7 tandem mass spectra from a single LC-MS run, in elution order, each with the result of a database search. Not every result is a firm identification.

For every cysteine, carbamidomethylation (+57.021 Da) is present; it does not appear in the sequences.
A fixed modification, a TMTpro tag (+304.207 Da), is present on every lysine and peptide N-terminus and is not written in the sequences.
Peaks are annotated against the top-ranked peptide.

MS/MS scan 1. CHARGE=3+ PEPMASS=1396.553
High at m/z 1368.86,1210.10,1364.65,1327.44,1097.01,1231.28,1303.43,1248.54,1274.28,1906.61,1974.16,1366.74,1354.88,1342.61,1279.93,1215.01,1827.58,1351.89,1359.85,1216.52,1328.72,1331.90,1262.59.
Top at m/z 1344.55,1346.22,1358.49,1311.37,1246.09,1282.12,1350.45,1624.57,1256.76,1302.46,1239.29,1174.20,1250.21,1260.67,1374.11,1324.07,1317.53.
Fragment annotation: no ion series assigned
Peptide matches: unknown

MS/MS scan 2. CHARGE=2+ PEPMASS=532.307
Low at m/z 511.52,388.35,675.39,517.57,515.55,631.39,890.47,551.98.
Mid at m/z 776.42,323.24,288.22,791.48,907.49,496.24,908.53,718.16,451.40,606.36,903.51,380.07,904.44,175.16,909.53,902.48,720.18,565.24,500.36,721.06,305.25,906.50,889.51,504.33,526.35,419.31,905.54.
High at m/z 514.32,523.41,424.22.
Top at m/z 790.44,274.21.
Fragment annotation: b5 790.44, y2 274.21, parent-18^2 523.41, y5^2 288.22, b5 iso1 791.48, y1 175.16, b6 889.51, y4 504.33, b4 675.39
Peptide matches:
#1 LAADDVR (0.80)

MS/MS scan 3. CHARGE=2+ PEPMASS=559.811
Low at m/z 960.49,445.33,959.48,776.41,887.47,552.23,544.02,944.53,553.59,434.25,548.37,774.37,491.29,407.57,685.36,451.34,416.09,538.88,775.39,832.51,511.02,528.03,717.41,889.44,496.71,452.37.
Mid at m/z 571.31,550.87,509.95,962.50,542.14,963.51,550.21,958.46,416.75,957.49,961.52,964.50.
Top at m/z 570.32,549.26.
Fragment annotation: y6 570.32, b2 549.26, y6 iso1 571.31, parent-18^2 550.87, b2 iso1 550.21, b6 887.47, b7 944.53, b1 434.25, b5 774.37, b4 717.41
Peptide matches:
#1 EDPAGLGR (0.85)

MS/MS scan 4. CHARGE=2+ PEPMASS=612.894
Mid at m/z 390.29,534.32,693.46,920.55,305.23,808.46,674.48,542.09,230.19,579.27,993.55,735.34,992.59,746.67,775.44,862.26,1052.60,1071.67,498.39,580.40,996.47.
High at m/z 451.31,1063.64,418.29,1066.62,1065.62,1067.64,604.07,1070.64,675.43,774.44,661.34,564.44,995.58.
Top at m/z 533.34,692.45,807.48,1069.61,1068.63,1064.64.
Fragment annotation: no ion series assigned
Peptide matches: no reliable match

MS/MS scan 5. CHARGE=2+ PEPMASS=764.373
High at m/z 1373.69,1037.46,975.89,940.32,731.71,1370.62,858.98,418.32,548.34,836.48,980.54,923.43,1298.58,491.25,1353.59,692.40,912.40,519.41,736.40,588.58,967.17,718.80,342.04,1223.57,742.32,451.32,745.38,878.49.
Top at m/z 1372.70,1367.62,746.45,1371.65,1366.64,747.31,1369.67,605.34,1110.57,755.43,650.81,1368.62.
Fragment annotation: parent-18^2 755.43, y8 1037.46, b1 491.25, b8 1353.59, b4 912.40, y8^2 519.41
Peptide matches:
#1 WTCCLQAER (0.40)

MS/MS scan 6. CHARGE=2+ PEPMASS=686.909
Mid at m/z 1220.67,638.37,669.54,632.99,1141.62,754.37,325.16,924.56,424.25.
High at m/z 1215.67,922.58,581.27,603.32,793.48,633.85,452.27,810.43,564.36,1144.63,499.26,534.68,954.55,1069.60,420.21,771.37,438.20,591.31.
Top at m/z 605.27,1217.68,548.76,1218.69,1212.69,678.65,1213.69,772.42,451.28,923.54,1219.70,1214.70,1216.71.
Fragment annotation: y1 451.28, b6 922.58, b2 581.27, y2 564.36, b3 638.37, a1 424.25
Peptide matches:
#1 FEGGNLK (0.75)

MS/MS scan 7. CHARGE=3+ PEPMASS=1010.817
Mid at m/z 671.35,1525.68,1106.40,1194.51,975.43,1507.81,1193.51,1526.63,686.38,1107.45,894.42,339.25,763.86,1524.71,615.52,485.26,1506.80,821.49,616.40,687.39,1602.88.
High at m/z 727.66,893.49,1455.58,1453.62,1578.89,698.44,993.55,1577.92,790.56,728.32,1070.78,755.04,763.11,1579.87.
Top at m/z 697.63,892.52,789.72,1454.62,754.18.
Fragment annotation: no ion series assigned
Peptide matches: unknown

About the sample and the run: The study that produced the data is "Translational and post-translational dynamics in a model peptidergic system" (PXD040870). Organism(s): Rattus norvegicus. Experimental condition: strain: Sprague Dawley; material: supraoptic nucleus (neuronal cell bodies); group: treatments mixed within TMT plex: control and 48 h water deprivation; fraction: 13. Proteolysis: trypsin. MS/MS on Orbitrap Fusion Lumos, fragmentation by CID. Fragment tolerance: 0.5 m/z.